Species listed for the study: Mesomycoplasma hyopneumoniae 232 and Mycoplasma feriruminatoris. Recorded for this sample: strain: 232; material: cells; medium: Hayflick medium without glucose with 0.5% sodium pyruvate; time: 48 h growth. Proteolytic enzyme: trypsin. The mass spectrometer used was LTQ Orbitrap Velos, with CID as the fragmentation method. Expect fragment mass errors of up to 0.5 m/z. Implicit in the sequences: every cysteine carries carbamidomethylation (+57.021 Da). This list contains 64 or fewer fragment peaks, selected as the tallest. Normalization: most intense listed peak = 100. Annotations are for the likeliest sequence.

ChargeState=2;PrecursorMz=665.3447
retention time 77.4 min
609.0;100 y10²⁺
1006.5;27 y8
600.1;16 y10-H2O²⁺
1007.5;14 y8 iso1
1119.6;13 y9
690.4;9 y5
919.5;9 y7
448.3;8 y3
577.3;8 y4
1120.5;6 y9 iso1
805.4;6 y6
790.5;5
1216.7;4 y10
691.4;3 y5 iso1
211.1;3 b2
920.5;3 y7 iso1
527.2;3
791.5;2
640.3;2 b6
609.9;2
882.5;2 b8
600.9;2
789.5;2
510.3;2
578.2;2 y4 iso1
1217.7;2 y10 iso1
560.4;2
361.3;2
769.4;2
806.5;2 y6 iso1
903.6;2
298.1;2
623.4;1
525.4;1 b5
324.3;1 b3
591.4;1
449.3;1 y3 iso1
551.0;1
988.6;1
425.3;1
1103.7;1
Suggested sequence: IPLSNDLESWR
How sure: 0.99
Modified residues: none
Formula: C59H92N16O19
Precursor error: +1.8 ppm
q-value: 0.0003
Precursor neutral mass: 1328.675 Da
Stretches of unproven order: S9-R11